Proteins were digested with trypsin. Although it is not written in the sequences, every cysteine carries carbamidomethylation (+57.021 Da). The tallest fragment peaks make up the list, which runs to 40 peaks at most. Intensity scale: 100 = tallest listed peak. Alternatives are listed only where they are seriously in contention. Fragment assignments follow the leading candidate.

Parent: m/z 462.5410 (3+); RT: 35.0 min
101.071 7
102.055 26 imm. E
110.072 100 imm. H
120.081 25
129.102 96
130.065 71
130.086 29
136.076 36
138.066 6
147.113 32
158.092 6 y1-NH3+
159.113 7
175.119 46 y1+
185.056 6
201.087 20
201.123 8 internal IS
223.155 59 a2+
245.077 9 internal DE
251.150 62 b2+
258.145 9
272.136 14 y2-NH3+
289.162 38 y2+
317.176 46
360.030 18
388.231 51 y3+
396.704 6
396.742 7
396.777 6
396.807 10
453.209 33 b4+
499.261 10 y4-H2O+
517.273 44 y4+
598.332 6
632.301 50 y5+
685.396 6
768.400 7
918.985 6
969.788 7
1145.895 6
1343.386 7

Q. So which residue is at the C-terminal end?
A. Arginine, R.

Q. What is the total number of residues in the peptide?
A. 11 residues.

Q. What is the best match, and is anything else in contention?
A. {"HISDWDDEVNR": "99%"}

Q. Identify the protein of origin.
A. Putative heat shock protein (G4V8X9), residues 65 to 75.